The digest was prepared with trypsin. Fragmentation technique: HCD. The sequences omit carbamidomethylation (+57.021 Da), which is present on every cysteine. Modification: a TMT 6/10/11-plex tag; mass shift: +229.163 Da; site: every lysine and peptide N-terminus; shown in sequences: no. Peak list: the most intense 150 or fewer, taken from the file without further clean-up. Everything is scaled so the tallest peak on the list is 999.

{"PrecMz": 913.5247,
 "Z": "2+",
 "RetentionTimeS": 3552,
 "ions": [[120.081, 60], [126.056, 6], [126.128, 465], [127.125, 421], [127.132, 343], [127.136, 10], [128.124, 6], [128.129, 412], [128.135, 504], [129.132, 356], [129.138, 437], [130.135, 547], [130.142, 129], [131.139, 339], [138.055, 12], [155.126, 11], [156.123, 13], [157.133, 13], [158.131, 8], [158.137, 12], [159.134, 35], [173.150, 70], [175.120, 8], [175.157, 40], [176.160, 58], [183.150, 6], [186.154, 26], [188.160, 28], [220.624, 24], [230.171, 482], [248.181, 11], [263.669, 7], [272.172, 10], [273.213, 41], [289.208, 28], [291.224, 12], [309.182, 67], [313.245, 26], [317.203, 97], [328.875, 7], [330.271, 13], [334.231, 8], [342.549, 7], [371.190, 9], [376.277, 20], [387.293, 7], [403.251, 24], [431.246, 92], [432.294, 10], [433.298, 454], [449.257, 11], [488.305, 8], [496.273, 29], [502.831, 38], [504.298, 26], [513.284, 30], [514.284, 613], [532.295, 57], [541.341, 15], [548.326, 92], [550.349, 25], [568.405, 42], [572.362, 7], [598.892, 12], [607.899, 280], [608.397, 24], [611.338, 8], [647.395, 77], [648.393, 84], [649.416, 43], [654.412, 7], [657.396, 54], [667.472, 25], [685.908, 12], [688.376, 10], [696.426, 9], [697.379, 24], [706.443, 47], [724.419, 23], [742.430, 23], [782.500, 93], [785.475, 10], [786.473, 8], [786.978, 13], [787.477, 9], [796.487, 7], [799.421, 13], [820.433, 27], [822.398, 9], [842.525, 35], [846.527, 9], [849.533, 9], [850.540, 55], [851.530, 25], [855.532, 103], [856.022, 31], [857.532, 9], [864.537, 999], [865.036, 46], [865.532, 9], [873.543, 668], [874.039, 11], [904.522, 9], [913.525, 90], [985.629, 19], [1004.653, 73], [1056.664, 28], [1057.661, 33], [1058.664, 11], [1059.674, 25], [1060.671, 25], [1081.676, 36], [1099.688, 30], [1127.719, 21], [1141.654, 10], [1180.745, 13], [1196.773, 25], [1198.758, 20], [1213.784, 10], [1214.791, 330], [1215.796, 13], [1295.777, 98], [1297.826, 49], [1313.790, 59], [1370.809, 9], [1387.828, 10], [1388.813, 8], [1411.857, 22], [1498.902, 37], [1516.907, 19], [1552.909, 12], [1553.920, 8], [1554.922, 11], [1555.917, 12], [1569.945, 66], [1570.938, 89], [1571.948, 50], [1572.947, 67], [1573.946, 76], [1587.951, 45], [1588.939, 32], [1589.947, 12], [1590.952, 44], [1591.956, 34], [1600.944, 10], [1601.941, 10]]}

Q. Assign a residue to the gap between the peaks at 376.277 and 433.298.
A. For a gap of 57.021, the match is glycine (G), with residue mass 57.021.

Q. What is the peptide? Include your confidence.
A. SNT[+79.9663]PIKVDGK
P(correct): 0.99

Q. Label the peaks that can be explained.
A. 376.277 [y1 +K]; 433.298 [y2 +G]; 548.326 [y3 +D]; 647.395 [y4 +V]; 1004.653 [y5 +K]; 502.831 [y5++]; 1214.791 [y7 +PI]; 607.899 [y7++]; 317.203 [b1 +S]; 431.246 [b2 +N]; 822.398 [b5 +T[+79.9663]PI]; 697.379 [b8++ +KVD]; 1196.773 [y7-H2O]; 598.892 [y7-H2O++]; 1297.826 [y8-H3PO4]; 649.416 [y8-H3PO4++]; 706.443 [y9-H3PO4++]; 514.284 [b3-H3PO4]; 611.338 [b4-H3PO4]; 724.419 [b5-H3PO4]; 1081.676 [b6-H3PO4]; 541.341 [b6-H3PO4++]; 1180.745 [b7-H3PO4]; 1295.777 [b8-H3PO4]; 648.393 [b8-H3PO4++]; 688.376 [b8-H2O++]; 289.208 [a1]; 403.251 [a2]; 864.537 [p-H3PO4++]; 904.522 [p-H2O++]; 913.525 [p++]; 568.405 [int PIK]; 572.362 [int KVD]; 667.472 [int PIKV]; 782.500 [int PIKVD]; 230.171 [intact tag]; 126.128 [reporter]; 127.125 [reporter]; 127.132 [reporter]; 127.136 [reporter]; 128.124 [reporter]; 128.129 [reporter]; 128.135 [reporter]; 129.132 [reporter]; 129.138 [reporter]; 130.135 [reporter]; 130.142 [reporter]; 131.139 [reporter]; 608.397 [y7++ isotope]; 865.036 [p-H3PO4++ isotope]; 865.532 [p-H3PO4++ 2nd isotope]; 1215.796 [y7 isotope]

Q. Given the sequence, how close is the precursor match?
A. +1.6 ppm, based on a calculated m/z of 913.5232.

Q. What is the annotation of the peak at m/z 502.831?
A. At m/z 502.831: y5++, corresponding to the last 5 residues (KVDGK), charge 2+.

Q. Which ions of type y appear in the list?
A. y1, y2, y3, y4, y5 and y7.